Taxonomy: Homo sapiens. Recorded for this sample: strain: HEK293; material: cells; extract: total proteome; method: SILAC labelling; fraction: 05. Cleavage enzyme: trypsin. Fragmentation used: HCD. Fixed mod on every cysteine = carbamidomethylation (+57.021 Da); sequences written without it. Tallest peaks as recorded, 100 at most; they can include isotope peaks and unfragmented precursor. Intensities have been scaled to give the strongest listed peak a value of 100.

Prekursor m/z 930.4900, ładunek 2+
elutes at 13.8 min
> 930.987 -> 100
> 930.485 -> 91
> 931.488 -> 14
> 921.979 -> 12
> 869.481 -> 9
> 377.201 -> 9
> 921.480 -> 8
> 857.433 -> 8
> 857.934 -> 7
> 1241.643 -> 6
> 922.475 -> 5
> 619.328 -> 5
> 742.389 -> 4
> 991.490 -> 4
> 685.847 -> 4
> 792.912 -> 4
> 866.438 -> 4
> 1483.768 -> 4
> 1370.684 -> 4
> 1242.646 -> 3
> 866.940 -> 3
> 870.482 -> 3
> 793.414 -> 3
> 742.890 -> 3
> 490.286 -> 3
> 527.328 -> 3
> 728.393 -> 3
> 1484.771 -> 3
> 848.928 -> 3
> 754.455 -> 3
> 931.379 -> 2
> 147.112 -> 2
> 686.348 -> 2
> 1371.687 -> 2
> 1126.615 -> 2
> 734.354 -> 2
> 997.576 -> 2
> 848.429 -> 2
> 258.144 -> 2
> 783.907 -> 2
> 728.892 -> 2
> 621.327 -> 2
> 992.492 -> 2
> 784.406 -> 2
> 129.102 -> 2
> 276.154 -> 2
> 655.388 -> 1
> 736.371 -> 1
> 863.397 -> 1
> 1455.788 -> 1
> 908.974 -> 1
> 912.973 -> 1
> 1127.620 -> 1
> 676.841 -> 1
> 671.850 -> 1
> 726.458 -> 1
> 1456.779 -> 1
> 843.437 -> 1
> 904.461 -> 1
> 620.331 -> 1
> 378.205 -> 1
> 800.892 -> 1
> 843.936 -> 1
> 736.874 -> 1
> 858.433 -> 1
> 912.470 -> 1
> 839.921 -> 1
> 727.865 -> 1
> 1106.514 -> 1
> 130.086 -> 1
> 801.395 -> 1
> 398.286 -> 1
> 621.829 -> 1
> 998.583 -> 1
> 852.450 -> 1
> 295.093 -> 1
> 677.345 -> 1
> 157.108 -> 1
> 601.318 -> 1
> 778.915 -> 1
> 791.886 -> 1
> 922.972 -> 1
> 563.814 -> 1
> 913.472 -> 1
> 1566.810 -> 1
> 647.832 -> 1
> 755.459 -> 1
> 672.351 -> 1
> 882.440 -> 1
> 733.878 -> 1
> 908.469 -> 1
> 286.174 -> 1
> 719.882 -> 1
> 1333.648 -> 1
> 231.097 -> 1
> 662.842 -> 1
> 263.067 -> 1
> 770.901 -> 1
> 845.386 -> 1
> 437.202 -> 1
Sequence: RKIEQVDKEDEITEK (prob. 98%)
Error: +1.0 ppm | Protein: Nucleolar protein 58 (NOP58, Q9Y2X3) | Observed mass: 1858.965 Da | Residues whose order the peaks leave open: R1-I3
Peaks accounted for: [(129.10, "y1-H2O"), (130.09, "y1-NH3"), (147.11, "y1"), (231.10, "int. TE"), (258.14, "y2-H2O"), (276.15, "y2"), (377.20, "y3"), (378.21, "y3+i"), (398.29, "b3"), (490.29, "y4"), (527.33, "b4"), (563.81, "b9²⁺"), (601.32, "y5-H2O"), (619.33, "y5"), (620.33, "y5+i"), (621.33, "b10²⁺"), (621.83, "b10²⁺+i"), (655.39, "b5"), (676.84, "b11-H2O²⁺"), (677.35, "b11-H2O²⁺+i"), (685.85, "b11²⁺"), (686.35, "b11²⁺+i"), (726.46, "a6"), (733.88, "b12-NH3²⁺"), (734.35, "y6"), (742.39, "b12²⁺"), (742.89, "b12²⁺+i"), (754.46, "b6"), (755.46, "b6+i"), (783.91, "b13-H2O²⁺"), (784.41, "b13-H2O²⁺+i"), (792.91, "b13²⁺"), (793.41, "b13²⁺+i"), (843.44, "y14-H2O²⁺"), (843.94, "y14-H2O²⁺+i"), (845.39, "y7-H2O"), (848.43, "b14-H2O²⁺"), (848.93, "b14-NH3²⁺"), (857.43, "b14²⁺"), (857.93, "b14²⁺+i"), (858.43, "b14²⁺+2i"), (863.40, "y7"), (869.48, "b7"), (870.48, "b7+i"), (921.48, "prec-H2O²⁺"), (921.98, "prec-NH3²⁺"), (922.48, "prec-NH3²⁺+i"), (922.97, "prec-NH3²⁺+2i"), (930.49, "prec²⁺"), (930.99, "prec²⁺+i"), (931.49, "prec²⁺+2i"), (991.49, "y8"), (992.49, "y8+i"), (997.58, "b8"), (998.58, "b8+i"), (1106.51, "y9"), (1126.62, "b9"), (1127.62, "b9+i"), (1241.64, "b10"), (1242.65, "b10+i"), (1333.65, "y11"), (1370.68, "b11"), (1371.69, "b11+i"), (1483.77, "b12"), (1484.77, "b12+i"), (1566.81, "b13-H2O")]